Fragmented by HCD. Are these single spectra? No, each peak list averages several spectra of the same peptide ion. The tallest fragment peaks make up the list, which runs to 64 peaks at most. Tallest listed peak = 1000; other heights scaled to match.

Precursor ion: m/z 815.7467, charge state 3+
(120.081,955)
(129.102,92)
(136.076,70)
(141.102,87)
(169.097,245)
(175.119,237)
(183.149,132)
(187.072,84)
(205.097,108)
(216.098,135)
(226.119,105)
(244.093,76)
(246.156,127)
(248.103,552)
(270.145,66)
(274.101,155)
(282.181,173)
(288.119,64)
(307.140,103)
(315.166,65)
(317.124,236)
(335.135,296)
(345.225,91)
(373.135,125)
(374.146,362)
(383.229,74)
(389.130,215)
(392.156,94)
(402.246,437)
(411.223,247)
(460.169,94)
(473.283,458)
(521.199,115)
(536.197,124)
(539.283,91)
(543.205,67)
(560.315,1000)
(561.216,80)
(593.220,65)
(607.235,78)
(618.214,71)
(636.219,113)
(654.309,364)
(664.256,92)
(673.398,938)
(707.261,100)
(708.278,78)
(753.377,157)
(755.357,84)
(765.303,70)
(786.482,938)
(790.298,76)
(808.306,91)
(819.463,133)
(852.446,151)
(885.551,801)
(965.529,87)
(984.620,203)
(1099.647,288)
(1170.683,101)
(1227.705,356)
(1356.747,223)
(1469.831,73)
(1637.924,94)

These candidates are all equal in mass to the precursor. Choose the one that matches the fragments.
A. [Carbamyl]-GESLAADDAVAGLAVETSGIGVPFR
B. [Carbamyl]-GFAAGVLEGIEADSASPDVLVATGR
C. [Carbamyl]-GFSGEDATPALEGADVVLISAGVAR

Option: C; peptide: [Carbamyl]-GFSGEDATPALEGADVVLISAGVAR.

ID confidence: firm
Marked peaks:
| m/z | ion |
|---|---|
| 175.119 | y1 |
| 246.156 | y2 |
| 345.225 | y3 |
| 402.246 | y4 |
| 473.283 | y5 |
| 560.315 | y6 |
| 673.398 | y7 |
| 786.482 | y8 |
| 885.551 | y9 |
| 984.620 | y10 |
| 1099.647 | y11 |
| 1170.683 | y12 |
| 1227.705 | y13 |
| 1356.747 | y14 |
| 1469.831 | y15 |
| 1637.924 | y17 |
| 819.463 | y17²⁺ |
| 248.103 | b2 |
| 335.135 | b3 |
| 392.156 | b4 |
| 521.199 | b5 |
| 636.219 | b6 |
| 707.261 | b7 |
| 808.306 | b8 |
| 317.124 | b3-H2O |
| 374.146 | b4-H2O |
| 618.214 | b6-H2O |
| 790.298 | b8-H2O |
| 307.140 | a3 |
| 141.102 | internal PA-CO |
| 169.097 | internal PA |
| 187.072 | internal GE |
| 216.098 | internal SAG |
| 244.093 | internal GAD |
| 270.145 | internal ATP |
| 274.101 | internal SGE |
| 282.181 | internal PAL |
| 288.119 | internal DAT |
| 315.166 | internal SAGV |
| 373.135 | internal GEDA |
| 383.229 | internal TPAL |
| 389.130 | internal SGED |
| 411.223 | internal PALE |
| 539.283 | internal PALEGA |
| 120.081 | immonium F |